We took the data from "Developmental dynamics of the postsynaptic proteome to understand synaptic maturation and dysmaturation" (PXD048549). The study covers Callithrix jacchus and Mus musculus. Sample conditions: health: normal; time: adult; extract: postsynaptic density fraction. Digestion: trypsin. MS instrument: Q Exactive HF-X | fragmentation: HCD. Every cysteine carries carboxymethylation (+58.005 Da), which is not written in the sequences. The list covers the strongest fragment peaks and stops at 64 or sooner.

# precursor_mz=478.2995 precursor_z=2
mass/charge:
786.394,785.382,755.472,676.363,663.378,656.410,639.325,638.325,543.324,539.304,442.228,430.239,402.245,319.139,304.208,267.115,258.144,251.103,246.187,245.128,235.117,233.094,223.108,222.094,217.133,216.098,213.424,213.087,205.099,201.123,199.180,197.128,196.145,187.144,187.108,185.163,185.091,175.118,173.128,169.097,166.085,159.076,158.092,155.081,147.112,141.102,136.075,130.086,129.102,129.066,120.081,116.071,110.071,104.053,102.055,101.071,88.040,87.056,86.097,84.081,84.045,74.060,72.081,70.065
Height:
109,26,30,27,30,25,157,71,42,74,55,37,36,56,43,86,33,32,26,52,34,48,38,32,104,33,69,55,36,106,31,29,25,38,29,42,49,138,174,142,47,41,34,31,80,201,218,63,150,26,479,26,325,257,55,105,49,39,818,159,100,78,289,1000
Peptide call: TVVLLAPSR
Confidence: 0.65
Runners-up: something unlisted, probability 0.35
Observed mass: 954.584 Da
Assignments: y1 175.118 | y4 430.239 | y5 543.324 | y6 656.410 | y7 755.472 | b2 201.123 | y1-NH3 158.092 | a1 74.060 | a2 173.128 | int(AP-CO) 141.102 | int(AP) 169.097 | int(PS) 185.091 | imm P 70.065 | imm V 72.081 | imm L/I 86.097